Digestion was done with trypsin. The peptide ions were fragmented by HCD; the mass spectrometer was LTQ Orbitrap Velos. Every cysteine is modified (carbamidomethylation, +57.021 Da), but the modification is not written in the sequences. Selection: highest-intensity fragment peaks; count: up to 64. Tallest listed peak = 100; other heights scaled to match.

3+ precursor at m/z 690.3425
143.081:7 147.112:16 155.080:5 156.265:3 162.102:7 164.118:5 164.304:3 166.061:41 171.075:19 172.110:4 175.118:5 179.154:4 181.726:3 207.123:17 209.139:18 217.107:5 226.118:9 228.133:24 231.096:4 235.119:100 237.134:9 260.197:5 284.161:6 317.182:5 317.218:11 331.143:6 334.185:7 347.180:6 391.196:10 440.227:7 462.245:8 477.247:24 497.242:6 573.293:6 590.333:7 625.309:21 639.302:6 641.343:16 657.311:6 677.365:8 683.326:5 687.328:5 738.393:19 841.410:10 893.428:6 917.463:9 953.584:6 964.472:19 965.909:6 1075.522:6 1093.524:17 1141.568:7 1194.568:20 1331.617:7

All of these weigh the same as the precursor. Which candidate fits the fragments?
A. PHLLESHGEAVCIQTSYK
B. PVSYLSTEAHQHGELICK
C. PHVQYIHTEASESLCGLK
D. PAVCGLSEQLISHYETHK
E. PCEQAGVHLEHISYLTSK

C, peptide PHVQYIHTEASESLCGLK. Matched fragment ions of the b and y series: 4 for A, 3 for B, 16 for C, 3 for D and 1 for E.

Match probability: 99%
Matched peaks: 147.112 is y1, 207.123 is a2, 209.139 is internal-HV-CO, 217.107 is b2-H2O, 228.133 is internal-VQ, 231.096 is internal-TE, 235.119 is b2, 237.134 is internal-HV, 260.197 is y2, 317.218 is y3, 331.143 is internal-LCG, 334.185 is b3, 391.196 is internal-VQY, 462.245 is b4, 477.247 is y4, 590.333 is y5, 625.309 is b5, 657.311 is y12-H2O 2+, 677.365 is y6, 738.393 is b6, 893.428 is y8, 964.472 is y9, 1075.522 is y10-H2O, 1093.524 is y10, 1194.568 is y11, 1331.617 is y12